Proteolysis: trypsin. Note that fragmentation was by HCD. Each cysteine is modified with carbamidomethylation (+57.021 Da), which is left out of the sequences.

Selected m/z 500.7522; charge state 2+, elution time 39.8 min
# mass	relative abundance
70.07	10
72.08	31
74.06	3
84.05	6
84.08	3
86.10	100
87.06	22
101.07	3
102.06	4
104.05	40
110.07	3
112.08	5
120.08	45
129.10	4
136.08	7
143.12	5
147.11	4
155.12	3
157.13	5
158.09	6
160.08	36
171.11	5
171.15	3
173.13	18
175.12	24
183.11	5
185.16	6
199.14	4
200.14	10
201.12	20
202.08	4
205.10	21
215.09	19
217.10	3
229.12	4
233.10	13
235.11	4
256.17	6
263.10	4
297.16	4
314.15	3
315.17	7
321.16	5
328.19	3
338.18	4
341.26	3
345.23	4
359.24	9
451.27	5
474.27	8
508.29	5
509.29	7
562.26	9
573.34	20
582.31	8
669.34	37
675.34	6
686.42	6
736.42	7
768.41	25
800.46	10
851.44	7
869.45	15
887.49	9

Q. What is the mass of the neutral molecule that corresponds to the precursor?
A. M = (m/z − 1.00728) × 2 = 999.490 Da.

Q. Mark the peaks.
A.
ion	m/z
y1+ +R	175.12
y2+ +Y	338.18
y3+ +L	451.27
y4+ +M	582.31
y5+ +S	669.34
y6+ +V	768.41
y7+ +T	869.45
b2+ +MT	233.10
y1-NH3+	158.09
y2-NH3+	321.16
y7-H2O+	851.44
b2-H2O+	215.09
b3-H2O+	314.15
a2+	205.10
int TV-CO	173.13
int TV-H2O	183.11
int TV	201.12
imm(V)	72.08
imm(T)	74.06
imm(L/I)	86.10
imm(M)	104.05
imm(Y)	136.08

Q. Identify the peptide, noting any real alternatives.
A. MTVSMLYR, secure, 99%

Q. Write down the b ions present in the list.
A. b2.